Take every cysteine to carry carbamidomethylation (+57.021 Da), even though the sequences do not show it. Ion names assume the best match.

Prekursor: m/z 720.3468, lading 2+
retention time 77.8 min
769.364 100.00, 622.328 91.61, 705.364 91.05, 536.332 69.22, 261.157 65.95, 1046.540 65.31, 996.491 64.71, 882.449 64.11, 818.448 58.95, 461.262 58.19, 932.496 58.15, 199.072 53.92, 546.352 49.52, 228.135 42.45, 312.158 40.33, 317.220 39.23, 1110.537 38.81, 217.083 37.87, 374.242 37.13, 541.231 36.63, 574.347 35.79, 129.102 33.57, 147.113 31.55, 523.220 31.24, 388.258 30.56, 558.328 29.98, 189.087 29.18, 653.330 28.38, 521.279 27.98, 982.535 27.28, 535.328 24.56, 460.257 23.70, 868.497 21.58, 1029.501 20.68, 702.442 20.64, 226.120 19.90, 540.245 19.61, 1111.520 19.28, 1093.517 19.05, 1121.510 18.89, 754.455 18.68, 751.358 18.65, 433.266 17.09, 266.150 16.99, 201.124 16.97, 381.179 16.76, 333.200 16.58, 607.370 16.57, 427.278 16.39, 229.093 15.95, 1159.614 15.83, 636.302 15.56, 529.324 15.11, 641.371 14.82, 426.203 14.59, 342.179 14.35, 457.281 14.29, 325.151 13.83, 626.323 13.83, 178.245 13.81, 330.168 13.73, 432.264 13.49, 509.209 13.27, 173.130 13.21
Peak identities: 147.113 = y1; 261.157 = y2; 374.242 = y3; 521.279 = y4; 622.328 = y5; 769.364 = y6; 882.449 = y7; 996.491 = y8; 1110.537 = y9; 217.083 = b2; 330.168 = b3; 129.102 = y1-18; 457.281 = y4-64; 558.328 = y5-64; 705.364 = y6-64; 751.358 = y6-18; 818.448 = y7-64; 932.496 = y8-64; 1046.540 = y9-64; 1093.517 = y9-17; 199.072 = b2-18; 312.158 = b3-18; 426.203 = b4-18; 540.245 = b5-18; 541.231 = b5-17; 653.330 = b6-18; 189.087 = a2; 173.130 = int. SL-28; 201.124 = int. SL; 228.135 = int. LN; 229.093 = int. NN; 342.179 = int. LNN
Sequence: ESLNNLM[Oxidation]TM[Oxidation]LNK, 99%
Modifications: oxidation on M7 and oxidation on M9 | Calculated mass: 1438.6796 Da | Mass error: -0.4 ppm | Share of listed intensity explained: 63% | Backbone bonds with an ion: 10 of 11 | Protein match: Myosin-4 (unc-54, P02566) | Protein's organism: Caenorhabditis elegans

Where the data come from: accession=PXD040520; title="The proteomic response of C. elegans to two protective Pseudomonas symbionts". The biological source of the sample is Caenorhabditis elegans. Sample conditions: material: whole body; genotype: wild type; treatment: Escherichia coli OP50 (control); time: 12 h post L4 (young adult); medium: peptone-free medium plates. Protein cleavage by trypsin. Instrument: Orbitrap Fusion Lumos; fragmentation: HCD.